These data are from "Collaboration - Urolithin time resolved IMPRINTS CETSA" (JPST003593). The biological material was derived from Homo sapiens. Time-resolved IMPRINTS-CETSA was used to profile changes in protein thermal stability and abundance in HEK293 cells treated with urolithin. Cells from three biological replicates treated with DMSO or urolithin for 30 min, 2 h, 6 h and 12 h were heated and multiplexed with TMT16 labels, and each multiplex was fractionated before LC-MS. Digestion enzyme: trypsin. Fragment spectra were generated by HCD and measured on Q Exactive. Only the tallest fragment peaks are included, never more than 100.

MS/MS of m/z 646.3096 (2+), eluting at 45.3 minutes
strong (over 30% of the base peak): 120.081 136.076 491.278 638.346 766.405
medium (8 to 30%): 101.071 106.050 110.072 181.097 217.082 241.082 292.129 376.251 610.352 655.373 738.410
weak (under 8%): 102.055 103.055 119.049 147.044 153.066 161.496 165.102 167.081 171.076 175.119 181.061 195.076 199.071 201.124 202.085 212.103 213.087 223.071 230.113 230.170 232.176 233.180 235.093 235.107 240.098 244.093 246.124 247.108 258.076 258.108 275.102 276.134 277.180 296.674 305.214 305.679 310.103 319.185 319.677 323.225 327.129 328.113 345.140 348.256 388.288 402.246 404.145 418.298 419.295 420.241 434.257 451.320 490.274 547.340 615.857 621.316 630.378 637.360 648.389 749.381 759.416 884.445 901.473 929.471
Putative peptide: [TMTpro]-ADFQYQES (firm)
Calculated monoisotopic mass: 1290.6053 Da
Intensity explained: 74%
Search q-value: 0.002
Observed mass: 1290.605 Da
Termini: one end was not made by the enzyme
Annotated peaks: imm(Q) 101.071 | imm(E) 102.055 | y1+ 106.050 | imm(F) 120.081 | imm(Y) 136.076 | y2-H2O+ 217.082 | internal QE-CO 230.113 | y2+ 235.093 | internal QE-H2O 240.098 | internal QE 258.108 | internal FQ 276.134 | internal QY 292.129 | tag ion 305.214 | y3-H2O+ 345.140 | a1+ 348.256 | b1+ 376.251 | b2+ 491.278 | a3+ 610.352 | b3+ 638.346 | a4+ 738.410 | b4-NH3+ 749.381 | b4+ 766.405 | a5+ 901.473 | b5+ 929.471